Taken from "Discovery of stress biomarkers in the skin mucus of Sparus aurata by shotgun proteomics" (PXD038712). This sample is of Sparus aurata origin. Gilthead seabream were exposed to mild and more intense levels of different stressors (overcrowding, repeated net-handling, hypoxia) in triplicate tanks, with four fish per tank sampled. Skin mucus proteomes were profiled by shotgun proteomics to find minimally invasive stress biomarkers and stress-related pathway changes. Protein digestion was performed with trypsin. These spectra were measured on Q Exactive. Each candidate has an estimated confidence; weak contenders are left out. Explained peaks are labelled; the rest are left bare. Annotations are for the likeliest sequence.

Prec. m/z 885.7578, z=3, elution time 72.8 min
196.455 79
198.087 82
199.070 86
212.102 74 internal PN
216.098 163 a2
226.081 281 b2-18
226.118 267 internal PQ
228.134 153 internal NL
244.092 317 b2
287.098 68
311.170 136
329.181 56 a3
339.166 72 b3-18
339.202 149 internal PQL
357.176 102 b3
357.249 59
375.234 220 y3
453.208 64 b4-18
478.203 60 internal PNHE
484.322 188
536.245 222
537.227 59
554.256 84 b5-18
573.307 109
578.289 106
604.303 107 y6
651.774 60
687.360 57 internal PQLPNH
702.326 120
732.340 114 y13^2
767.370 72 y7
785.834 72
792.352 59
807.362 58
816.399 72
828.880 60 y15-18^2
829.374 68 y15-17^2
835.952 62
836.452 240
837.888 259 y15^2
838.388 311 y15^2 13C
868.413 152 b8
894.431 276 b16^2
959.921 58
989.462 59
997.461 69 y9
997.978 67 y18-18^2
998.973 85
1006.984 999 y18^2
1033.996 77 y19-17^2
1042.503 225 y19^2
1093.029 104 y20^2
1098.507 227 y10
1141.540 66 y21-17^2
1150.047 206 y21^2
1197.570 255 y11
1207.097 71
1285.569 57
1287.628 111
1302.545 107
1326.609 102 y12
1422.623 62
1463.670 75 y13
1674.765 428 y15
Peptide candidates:
- ENLNTAPQLPNHEVTETYGGDTVR | 0.99
Modifications: none | Chemical formula: C112H175N33O42 | Precursor mass error: -2.1 ppm | Intensity explained: 72% | Cleavages seen: 16 of 23 | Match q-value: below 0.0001 | Protein match: Uncharacterized LOC115589785 (LOC115589785, A0A671TPH1) | Position in protein: 165-188 | Protein's organism: Sparus aurata | Observed mass: 2654.252 Da